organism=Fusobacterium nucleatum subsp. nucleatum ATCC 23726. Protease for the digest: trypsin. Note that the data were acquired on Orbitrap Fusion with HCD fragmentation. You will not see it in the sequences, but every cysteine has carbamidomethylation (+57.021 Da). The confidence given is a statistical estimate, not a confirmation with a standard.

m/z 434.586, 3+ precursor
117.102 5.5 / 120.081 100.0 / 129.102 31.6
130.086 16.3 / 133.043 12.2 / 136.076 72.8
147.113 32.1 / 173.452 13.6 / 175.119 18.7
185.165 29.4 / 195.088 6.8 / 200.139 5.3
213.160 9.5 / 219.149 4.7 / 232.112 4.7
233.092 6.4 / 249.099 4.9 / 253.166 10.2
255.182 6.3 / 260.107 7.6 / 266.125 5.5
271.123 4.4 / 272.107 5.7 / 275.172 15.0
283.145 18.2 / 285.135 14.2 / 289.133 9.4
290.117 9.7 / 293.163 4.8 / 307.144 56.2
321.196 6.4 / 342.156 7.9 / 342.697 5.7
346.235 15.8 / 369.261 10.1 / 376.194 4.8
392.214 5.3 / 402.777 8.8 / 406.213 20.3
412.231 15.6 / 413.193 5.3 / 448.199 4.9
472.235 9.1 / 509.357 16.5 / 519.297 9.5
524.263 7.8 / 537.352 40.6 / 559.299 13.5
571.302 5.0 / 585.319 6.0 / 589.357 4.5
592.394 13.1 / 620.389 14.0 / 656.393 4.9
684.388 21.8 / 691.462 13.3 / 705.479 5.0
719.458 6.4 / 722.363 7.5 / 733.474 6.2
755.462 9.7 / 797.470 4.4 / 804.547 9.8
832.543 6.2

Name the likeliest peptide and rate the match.
VIRPAM[+15.9949]VIVCK, confident, 99%

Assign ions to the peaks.
y1-H2O = 129.102, y1-NH3 = 130.086, immonium C(cam) = 133.043, y1 = 147.113, a2 = 185.165, b2 = 213.160, y2-H2O = 289.133, y2-NH3 = 290.117, y2 = 307.144, b6(2+) = 342.697, b3 = 369.261, y3 = 406.213, int RPAM[+15.9949] = 472.235, a5 = 509.357, y4 = 519.297, b5 = 537.352, b6-CH4SO = 620.389, a6 = 656.393, b6 = 684.388, b7-CH4SO = 719.458, b8-CH4SO = 832.543

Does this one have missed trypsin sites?
None were missed.

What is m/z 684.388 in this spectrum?
The peak at m/z 684.388 belongs to b6, i.e. the first 6 residues (VIRPAM), charge 1+.

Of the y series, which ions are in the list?
y1, y2, y3 and y4.